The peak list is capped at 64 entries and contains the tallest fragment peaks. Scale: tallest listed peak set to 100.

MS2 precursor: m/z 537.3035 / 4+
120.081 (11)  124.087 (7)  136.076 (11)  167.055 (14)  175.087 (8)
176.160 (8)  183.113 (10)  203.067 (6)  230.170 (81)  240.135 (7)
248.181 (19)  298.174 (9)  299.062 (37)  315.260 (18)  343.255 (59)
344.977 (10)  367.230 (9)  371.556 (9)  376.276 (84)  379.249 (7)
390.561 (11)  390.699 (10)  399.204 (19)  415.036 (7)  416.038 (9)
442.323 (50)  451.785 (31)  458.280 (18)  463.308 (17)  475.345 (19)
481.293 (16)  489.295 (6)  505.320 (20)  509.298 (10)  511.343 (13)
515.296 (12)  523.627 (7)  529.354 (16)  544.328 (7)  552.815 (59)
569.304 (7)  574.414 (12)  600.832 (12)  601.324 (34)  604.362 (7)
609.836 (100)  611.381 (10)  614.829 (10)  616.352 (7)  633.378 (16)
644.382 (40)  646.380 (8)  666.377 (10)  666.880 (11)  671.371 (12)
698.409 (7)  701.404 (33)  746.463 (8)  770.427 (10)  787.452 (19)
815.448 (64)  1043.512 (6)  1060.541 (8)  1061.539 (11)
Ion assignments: 376.276: y1 +K[TMT6plex] | 505.320: y2 +E | 633.378: y3 +Q | 746.463: y4 +I | 451.785: y5^2 +R | 509.298: y6^2 +D | 552.815: y7^2 +S | 609.836: y8^2 +N | 666.377: y9^2 +I | 343.255: b1 +[TMT6plex]-L | 442.323: b2 +V | 529.354: b3 +S | 644.382: b4 +D | 701.404: b5 +G | 815.448: b6 +N | 616.352: y3-NH3 | 600.832: y8-H2O^2 | 601.324: y8-NH3^2 | 511.343: b3-H2O | 315.260: a1 | 787.452: a6 | 203.067: internal SD | 230.170: intact tag | 666.880: y9^2 iso1
Likeliest peptide: [TMT6plex]-LVSDGNINSDRIQEK[TMT6plex] [99%]
Mods: a TMT 6/10/11-plex tag on the N-terminus and a TMT 6/10/11-plex tag on K15
Chemical formula: C85[13C]8H158N24[15N]2O31
Calculated monoisotopic mass: 2145.1795 Da
Precursor mass error: +2.5 ppm
Source protein: Spectrin beta chain, non-erythrocytic 1 (SPTBN1, Q01082)
Protein positions: 1235-1249
Species: Homo sapiens
Measured neutral mass: 2145.185 Da
Order not shown by the fragments: none

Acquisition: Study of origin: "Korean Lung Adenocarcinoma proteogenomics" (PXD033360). Sample origin: Homo sapiens. Digestion was done with trypsin. Acquisition details: instrument Q Exactive, fragmentation HCD.